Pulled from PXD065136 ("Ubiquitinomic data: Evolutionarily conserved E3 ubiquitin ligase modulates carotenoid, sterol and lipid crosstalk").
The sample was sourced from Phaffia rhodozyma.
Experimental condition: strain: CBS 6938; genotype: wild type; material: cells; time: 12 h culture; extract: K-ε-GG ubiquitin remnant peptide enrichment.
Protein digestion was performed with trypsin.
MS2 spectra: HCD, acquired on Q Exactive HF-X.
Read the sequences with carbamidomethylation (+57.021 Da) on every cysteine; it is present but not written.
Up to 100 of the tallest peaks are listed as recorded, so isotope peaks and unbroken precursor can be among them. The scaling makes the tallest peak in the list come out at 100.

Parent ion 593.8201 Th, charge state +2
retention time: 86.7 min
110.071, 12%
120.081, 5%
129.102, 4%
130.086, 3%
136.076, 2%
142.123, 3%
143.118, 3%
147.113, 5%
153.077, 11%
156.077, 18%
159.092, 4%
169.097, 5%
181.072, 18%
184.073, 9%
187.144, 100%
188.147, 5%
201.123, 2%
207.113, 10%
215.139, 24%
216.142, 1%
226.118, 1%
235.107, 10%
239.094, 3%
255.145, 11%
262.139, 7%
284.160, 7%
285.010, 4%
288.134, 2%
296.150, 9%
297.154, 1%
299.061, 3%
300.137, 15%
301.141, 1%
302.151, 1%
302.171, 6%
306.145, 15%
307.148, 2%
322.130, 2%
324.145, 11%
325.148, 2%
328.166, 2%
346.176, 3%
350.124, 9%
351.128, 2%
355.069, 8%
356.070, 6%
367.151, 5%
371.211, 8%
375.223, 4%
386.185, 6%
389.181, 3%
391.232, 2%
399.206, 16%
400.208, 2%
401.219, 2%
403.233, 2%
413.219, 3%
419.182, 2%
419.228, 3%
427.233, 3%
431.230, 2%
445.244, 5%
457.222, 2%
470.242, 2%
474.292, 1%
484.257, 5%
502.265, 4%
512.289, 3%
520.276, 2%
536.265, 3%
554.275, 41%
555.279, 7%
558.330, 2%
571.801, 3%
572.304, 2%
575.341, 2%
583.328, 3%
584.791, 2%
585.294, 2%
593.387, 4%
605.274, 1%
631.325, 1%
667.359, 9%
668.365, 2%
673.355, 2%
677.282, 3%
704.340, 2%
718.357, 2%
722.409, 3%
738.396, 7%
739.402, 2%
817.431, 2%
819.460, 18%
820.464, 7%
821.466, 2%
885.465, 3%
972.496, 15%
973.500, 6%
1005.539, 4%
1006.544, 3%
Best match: TISFALPAMVH, 99%
Chemical formula: C55H87N13O14S
Calculated mass: 1185.6216 Da
Error: +3.4 ppm
Cleavages seen: 9 of 10
From protein: ATP-dependent RNA helicase DBP2-A (A0A0F7SPJ4)
Species: Phaffia rhodozyma
Residues whose order the peaks leave open: T1-I2
Labelled peaks: 156.077 (y1), 255.145 (y2), 386.185 (y3), 457.222 (y4), 554.275 (y5), 667.359 (y6), 738.396 (y7), 885.465 (y8), 972.496 (y9), 215.139 (b2), 302.171 (b3), 520.276 (b5), 284.160 (b3-H2O), 431.230 (b4-H2O), 502.265 (b5-H2O), 187.144 (a2), 169.097 (PA internal), 201.123 (IS internal), 207.113 (SF-CO internal), 235.107 (SF internal), 288.134 (SFA-H2O internal), 300.137 (PAM internal), 302.151 (AMV internal), 306.145 (SFA internal), 399.206 (PAMV internal), 413.219 (LPAM internal), 419.228 (ISFA internal), 110.071 (immonium H), 120.081 (immonium F), 188.147 (a2 iso1), 216.142 (b2 iso1), 301.141 (PAM internal iso1), 307.148 (SFA internal iso1), 400.208 (PAMV internal iso1), 555.279 (y5 iso1), 668.365 (y6 iso1), 739.402 (y7 iso1), 973.500 (y9 iso1)